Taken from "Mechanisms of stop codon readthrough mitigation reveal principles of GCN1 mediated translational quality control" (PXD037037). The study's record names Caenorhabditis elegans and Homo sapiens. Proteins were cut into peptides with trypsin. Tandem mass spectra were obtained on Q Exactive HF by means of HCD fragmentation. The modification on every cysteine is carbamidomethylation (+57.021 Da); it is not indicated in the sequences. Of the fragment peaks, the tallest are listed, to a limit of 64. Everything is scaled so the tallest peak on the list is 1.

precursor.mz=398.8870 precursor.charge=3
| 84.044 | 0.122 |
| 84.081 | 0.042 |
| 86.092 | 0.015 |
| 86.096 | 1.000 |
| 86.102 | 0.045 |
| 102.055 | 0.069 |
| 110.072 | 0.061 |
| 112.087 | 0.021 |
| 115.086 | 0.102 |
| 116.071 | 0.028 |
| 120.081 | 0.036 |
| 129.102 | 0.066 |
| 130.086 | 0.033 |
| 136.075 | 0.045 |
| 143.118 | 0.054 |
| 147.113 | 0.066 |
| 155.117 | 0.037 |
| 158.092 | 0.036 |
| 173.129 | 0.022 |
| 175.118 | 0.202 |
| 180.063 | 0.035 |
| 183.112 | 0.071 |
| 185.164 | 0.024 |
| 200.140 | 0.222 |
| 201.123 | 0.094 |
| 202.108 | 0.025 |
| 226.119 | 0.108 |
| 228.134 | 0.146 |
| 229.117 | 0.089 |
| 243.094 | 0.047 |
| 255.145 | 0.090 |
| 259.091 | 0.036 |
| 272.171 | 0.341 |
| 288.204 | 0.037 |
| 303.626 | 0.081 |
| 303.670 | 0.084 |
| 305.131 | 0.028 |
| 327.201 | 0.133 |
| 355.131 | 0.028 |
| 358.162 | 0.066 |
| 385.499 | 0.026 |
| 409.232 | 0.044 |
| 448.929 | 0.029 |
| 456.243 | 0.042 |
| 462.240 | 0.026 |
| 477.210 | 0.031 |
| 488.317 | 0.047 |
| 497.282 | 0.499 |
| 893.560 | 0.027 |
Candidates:
1. NLVEELPQPR, 99%
Mods: none; Formula: C52H87N15O17; Calculated mass: 1193.6404 Da; Explained intensity: 71%; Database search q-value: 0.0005; Observed mass: 1193.639 Da; Order not fixed by the main ion series: N1-L2, E5-L6, P7-Q8
Labelled peaks:
| 84.044 | 0.122 | imm. E-18
| 84.081 | 0.042 | none
| 86.092 | 0.015 | none
| 86.096 | 1.000 | imm. L/I
| 86.102 | 0.045 | none
| 102.055 | 0.069 | imm. E
| 110.072 | 0.061 | none
| 112.087 | 0.021 | imm. R-17
| 115.086 | 0.102 | none
| 116.071 | 0.028 | none
| 120.081 | 0.036 | none
| 129.102 | 0.066 | none
| 130.086 | 0.033 | none
| 136.075 | 0.045 | none
| 143.118 | 0.054 | none
| 147.113 | 0.066 | none
| 155.117 | 0.037 | none
| 158.092 | 0.036 | y1-17
| 173.129 | 0.022 | none
| 175.118 | 0.202 | y1
| 180.063 | 0.035 | none
| 183.112 | 0.071 | none
| 185.164 | 0.024 | none
| 200.140 | 0.222 | a2
| 201.123 | 0.094 | internal VE-28
| 202.108 | 0.025 | none
| 226.119 | 0.108 | internal PQ
| 228.134 | 0.146 | b2
| 229.117 | 0.089 | internal VE
| 243.094 | 0.047 | none
| 255.145 | 0.090 | y2-17
| 259.091 | 0.036 | internal EE
| 272.171 | 0.341 | y2
| 288.204 | 0.037 | none
| 303.626 | 0.081 | none
| 303.670 | 0.084 | none
| 305.131 | 0.028 | none
| 327.201 | 0.133 | b3
| 355.131 | 0.028 | none
| 358.162 | 0.066 | internal VEE
| 385.499 | 0.026 | none
| 409.232 | 0.044 | none
| 448.929 | 0.029 | none
| 456.243 | 0.042 | b4
| 462.240 | 0.026 | none
| 477.210 | 0.031 | none
| 488.317 | 0.047 | none
| 497.282 | 0.499 | y4
| 893.560 | 0.027 | none